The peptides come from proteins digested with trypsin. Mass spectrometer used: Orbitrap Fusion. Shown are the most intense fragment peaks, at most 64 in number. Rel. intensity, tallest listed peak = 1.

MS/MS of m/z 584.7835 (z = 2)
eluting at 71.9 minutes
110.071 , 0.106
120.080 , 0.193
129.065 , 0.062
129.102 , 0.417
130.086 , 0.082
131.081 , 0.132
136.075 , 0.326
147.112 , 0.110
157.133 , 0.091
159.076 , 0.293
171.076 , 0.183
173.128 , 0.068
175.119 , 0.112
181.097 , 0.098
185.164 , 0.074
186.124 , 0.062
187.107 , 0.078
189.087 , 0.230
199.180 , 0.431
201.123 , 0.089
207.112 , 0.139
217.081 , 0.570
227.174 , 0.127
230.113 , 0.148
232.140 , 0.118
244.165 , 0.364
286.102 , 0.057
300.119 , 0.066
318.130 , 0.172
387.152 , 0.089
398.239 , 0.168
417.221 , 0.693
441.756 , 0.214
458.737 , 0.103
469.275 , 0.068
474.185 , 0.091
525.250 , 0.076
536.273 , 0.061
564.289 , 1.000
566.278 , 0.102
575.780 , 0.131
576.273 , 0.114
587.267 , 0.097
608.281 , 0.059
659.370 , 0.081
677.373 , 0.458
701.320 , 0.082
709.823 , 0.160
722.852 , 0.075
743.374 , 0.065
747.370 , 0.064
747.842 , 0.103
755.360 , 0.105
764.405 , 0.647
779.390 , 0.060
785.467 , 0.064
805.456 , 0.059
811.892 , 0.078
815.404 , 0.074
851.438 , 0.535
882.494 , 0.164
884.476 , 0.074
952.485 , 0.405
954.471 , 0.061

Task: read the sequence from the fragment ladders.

Precursor at m/z 584.7835 and 2+, hence neutral mass 1167.552 Da.

y ions in order from the C-terminus, measured from water plus a proton (19.018):
y1 175.119: +156.101 = R
y2 232.140: +57.021 = G
y4 417.221: +185.081 = a gap consistent with A + N, or G + Q
y5 564.289: +147.068 = F
y6 677.373: +113.084 = L/I
y7 764.405: +87.032 = S
y8 851.438: +87.033 = S
y9 952.485: +101.047 = T
The whole peptide (MH+) lies 216.07 above the last y ion, matching a gap consistent with C + L/I, or D + T, or E + S

b fragments, read from the N-terminus, starting with one proton (1.007):
b2 217.081: +216.074 = a gap consistent with C + L/I, or D + T, or E + S
b3 318.130: +101.049 = T

Together the steps give [gap 216.074]TSSLF[gap 185.081]GR, with each open stretch written as its mass. Any L could be I.

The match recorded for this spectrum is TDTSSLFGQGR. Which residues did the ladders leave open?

Gap 216.074 -> TD (216.075)
Gap 185.081 -> GQ (185.080)
Whole peptide: calculated 1167.552 Da, measured 1167.552.

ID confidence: very high
Fragment matches: 564.289 = y5; 417.221 = y4; 764.405 = y7; 217.081 = b2; 851.438 = y8; 677.373 = y6; 952.485 = y9; 189.087 = a2; 120.080 = Imm-F; 318.130 = b3; 575.780 = parent-H2O++; 232.140 = y2; 576.273 = parent-NH3++; 175.119 = y1; 587.267 = b6-H2O; 474.185 = b5-H2O; 201.123 = int SL; 387.152 = b4-H2O; 525.250 = y10-H2O++; 173.128 = int SL-CO; 300.119 = b3-H2O